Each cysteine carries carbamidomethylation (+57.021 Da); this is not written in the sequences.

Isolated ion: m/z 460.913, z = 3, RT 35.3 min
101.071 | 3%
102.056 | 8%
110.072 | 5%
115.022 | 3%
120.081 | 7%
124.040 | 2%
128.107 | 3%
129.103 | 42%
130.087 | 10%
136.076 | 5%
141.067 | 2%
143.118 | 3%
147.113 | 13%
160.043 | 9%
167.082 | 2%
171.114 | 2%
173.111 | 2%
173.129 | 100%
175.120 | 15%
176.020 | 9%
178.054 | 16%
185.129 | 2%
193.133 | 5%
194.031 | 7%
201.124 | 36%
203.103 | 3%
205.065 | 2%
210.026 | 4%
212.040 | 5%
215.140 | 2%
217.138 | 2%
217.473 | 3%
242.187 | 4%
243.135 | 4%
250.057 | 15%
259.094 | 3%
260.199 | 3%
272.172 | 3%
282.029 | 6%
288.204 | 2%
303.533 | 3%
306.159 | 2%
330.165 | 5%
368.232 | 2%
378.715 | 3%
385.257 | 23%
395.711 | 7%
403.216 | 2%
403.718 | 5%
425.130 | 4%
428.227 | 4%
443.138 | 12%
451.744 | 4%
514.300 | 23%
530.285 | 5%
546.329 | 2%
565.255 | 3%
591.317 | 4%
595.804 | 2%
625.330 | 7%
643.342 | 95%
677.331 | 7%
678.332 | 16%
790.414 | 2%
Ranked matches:
1. KSVFEPM(ox)QTGIK [0.90]
Modifications: oxidation on M7; Formula: C61H101N15O19S; Matched intensity: 23%; Backbone bonds with an ion: 4 of 11; Protein match: ATP synthase subunit alpha (atpA, A0ABT6TVB1); Measured neutral mass: 1379.717 Da
Interpreted peaks:
  101.071 immonium Q
  102.056 immonium E
  120.081 immonium F
  129.103 y1-H2O
  130.087 y1-NH3
  147.113 y1
  201.124 y4-NH3^2
  242.187 y2-H2O
  260.199 y2
  395.711 y7^2
  546.329 y5
  591.317 b5
  790.414 y7

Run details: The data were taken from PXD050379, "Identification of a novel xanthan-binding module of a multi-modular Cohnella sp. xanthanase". The sample comes from Cohnella sp. The sample: strain: 56 VKM B-36720; genome: JAZDQE000000000; material: culture supernatant (secretome); extract: in-gel tryptic digest. Protease used: trypsin. Instrument: Q Exactive HF, HCD.